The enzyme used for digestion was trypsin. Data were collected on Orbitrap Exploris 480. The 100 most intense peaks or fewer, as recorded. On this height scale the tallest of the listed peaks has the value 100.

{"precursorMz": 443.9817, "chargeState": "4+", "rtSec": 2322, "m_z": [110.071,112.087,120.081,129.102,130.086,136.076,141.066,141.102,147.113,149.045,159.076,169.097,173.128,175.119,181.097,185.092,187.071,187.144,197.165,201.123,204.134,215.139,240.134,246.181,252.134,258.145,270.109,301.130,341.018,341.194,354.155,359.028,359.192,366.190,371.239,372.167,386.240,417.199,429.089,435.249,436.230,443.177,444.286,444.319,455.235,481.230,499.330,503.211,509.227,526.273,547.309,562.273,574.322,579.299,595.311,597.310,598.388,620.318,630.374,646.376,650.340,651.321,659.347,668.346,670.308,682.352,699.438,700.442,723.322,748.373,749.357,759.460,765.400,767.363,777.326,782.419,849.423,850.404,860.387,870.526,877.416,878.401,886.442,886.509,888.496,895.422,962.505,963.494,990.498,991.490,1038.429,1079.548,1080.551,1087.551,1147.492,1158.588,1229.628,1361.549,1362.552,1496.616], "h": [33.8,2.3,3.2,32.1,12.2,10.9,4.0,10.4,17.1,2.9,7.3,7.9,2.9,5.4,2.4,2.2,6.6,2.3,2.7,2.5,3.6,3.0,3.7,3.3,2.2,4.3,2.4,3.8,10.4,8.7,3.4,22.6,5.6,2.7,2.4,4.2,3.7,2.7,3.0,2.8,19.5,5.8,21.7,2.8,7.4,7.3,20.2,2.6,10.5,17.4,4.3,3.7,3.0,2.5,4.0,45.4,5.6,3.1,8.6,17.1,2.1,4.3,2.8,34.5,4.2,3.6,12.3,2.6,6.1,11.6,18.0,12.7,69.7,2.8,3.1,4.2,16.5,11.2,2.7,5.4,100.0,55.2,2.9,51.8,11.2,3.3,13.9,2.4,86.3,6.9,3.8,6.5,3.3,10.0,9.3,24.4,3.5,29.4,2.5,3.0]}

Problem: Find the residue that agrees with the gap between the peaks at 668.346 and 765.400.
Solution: Delta = 97.054; match: proline (P) (residue mass 97.053).

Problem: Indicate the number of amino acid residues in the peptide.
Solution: 17 residues in total.

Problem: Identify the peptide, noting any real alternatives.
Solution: QPARPSEEIPAAANHGK
Reliability: very strong
Other possibilities: none

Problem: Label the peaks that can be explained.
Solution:
b8-H2O: 877.416
b9-H2O: 990.498
y8: 765.400
b8-NH3: 878.401
y6: 597.310
y7: 668.346
imm. H: 110.071
y1-H2O: 129.102
b11-H2O: 1158.588
b4-NH3: 436.230
b7-NH3: 749.357
y5: 526.273
y1: 147.113
y1-NH3: 130.086
b7-H2O: 748.373
internal-PA-CO: 141.102
b10-H2O: 1087.551
y3: 341.194
internal-PA: 169.097
y4: 455.235
internal-PSEE: 443.177
y7-NH3: 651.321
internal-PAAANH: 562.273
internal-PAA: 240.134
y2: 204.134
b12-H2O: 1229.628
b8: 895.422
b6-NH3: 620.318
b4-H2O: 435.249
imm. R-NH3: 112.087
internal-PS: 185.092